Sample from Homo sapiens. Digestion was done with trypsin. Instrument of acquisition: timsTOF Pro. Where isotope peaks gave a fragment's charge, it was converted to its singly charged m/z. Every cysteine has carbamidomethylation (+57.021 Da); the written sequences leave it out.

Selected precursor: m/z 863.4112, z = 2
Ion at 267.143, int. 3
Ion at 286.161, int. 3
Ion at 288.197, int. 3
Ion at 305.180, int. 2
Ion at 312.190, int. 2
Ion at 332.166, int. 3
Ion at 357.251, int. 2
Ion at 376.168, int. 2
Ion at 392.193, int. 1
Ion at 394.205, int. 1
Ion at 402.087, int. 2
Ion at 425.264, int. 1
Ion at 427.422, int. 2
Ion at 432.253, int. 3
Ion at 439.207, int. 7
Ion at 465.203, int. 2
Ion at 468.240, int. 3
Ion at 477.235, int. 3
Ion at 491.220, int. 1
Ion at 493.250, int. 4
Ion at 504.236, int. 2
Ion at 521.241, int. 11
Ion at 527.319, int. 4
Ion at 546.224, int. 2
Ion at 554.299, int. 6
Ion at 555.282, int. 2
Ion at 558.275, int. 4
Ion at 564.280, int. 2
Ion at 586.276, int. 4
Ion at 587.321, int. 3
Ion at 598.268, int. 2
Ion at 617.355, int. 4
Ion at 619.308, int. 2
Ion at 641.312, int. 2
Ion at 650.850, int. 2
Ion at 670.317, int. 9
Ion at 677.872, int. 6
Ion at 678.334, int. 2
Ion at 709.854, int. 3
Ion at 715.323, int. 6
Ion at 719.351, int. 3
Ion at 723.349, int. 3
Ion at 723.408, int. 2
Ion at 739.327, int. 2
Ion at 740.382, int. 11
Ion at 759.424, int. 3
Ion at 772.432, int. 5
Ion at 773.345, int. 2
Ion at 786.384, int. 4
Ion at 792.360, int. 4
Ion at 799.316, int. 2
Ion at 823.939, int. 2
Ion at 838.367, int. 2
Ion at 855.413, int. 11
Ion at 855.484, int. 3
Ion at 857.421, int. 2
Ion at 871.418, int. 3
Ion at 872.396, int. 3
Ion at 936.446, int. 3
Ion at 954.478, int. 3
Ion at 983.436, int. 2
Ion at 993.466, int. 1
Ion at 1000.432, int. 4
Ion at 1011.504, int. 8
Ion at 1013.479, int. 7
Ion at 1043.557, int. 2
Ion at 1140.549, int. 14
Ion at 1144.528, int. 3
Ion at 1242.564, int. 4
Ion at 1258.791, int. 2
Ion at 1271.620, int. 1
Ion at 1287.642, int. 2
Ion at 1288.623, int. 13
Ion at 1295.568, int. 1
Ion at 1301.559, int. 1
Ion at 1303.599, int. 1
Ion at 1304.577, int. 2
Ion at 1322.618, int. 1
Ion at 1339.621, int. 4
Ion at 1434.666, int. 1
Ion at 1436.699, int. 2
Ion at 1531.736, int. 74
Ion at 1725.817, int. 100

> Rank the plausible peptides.
GHPFFEGVDWEHIR
Match probability: 99%

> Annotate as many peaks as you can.
p	1725.817
y12	1531.736
y9	1140.549
y5	740.382
y6	855.413
int(PFFE)	521.241
y8	1011.504
b4	439.207
b6	715.323
y4	554.299
b5	586.276
b8	871.418
y7	954.478
y5-NH3	723.349
y3	425.264
b11	1301.559
y11	1434.666

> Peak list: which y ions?
y3, y4, y5, y6, y7, y8, y9, y11 and y12.

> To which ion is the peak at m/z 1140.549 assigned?
m/z 1140.549 = y9; the last 9 residues (EGVDWEHIR), charge 1+.